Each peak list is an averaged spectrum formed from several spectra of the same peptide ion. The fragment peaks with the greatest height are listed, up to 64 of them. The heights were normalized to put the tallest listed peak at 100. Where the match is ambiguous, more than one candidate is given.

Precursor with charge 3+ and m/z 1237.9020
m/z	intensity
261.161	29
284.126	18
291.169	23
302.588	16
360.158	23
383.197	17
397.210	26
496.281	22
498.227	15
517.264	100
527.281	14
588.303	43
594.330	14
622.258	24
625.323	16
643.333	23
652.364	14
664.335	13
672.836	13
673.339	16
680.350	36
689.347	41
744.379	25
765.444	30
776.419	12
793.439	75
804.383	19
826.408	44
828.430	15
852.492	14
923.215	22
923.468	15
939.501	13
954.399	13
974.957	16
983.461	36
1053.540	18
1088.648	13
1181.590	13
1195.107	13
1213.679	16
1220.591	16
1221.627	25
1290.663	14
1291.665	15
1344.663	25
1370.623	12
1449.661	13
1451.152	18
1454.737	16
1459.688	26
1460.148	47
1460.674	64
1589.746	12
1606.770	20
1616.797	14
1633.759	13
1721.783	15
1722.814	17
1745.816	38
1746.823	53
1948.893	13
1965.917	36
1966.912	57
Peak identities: 291.169 is y3 +GSK, 517.264 is y5 +PE, 588.303 is y6 +A, 689.347 is y7 +T, 826.408 is y8 +H, 939.501 is y9 +L, 1053.540 is y10 +N, 527.281 is y10++, 1181.590 is y11 +Q, 1344.663 is y12 +Y, 672.836 is y12++, 1459.688 is y13 +D, 1606.770 is y14 +F, 1721.783 is y15 +D, 1965.917 is y17 +PF, 983.461 is y17++, 261.161 is b2 +IF, 1291.665 is b12, 1454.737 is b13 +Y, 1746.823 is b15 +YE, 1589.746 is y14-NH3, 1948.893 is y17-NH3, 974.957 is y17-NH3++, 1451.152 is y25-NH3++, 776.419 is b7-H2O, 284.126 is int(AN(+0.98)P), 360.158 is int(PFD), 383.197 is int(PGID), 498.227 is int(PGIDD), 622.258 is int(PFDFD), 673.339 is y12++ isotope, 1722.814 is y15 isotope, 1966.912 is y17 isotope
Top hit: IFAN(+0.98)PHLPGIDDYYEPFDFDYQNLHTAPEGSK
Match probability: 60%
Not ruled out: IFANPHLPGIDDYYEPFDFDYQN(+0.98)LHTAPEGSK [35%]
Positional isomers that this scan does not fully resolve.
Protein match: Respiratory nitrate reductase 1 beta chain (narH, P11349)
Location: 88-119

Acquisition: The sample under study is from Escherichia coli. Precursors were fragmented using HCD.